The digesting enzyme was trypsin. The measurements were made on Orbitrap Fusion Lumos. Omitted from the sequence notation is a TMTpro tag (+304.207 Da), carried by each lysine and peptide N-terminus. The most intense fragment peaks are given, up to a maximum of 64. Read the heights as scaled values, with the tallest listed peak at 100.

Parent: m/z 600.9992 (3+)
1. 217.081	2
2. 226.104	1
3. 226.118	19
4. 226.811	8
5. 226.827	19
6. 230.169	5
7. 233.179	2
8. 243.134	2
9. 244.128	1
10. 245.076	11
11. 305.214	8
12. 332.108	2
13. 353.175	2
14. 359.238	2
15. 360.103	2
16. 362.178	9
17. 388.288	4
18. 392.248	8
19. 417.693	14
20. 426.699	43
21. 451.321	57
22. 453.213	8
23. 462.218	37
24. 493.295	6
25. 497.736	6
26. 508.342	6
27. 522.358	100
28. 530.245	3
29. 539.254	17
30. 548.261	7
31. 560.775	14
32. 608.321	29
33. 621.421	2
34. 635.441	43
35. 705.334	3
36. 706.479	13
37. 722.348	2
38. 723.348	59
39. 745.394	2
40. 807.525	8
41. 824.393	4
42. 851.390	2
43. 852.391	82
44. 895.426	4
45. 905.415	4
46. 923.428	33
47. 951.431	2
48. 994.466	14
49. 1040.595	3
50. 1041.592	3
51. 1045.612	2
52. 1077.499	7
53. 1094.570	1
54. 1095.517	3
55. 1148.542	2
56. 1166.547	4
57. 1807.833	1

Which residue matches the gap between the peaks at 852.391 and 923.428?
Between the peaks lies a gap of 71.037, matching alanine (A), for which the residue mass is 71.037.

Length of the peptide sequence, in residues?
12 residues.

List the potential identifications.
STDDEAATAIAK
Confidence: 99%

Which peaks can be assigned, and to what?
- 217.081: int(TD)
- 226.118: int(AAT-H2O)
- 244.128: int(AAT)
- 245.076: int(DE)
- 305.214: tag ion
- 332.108: int(TDD)
- 360.103: int(DDE)
- 392.248: b1
- 451.321: y1
- 493.295: b2
- 522.358: y2
- 608.321: b3
- 635.441: y3
- 705.334: b4-H2O
- 706.479: y4
- 723.348: b4
- 807.525: y5
- 824.393: a5
- 852.391: b5
- 905.415: b6-H2O
- 923.428: b6
- 994.466: b7
- 1077.499: b8-H2O
- 1095.517: b8
- 1148.542: b9-H2O
- 1166.547: b9

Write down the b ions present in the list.
b1, b2, b3, b4, b5, b6, b7, b8 and b9.

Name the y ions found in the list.
y1, y2, y3, y4 and y5.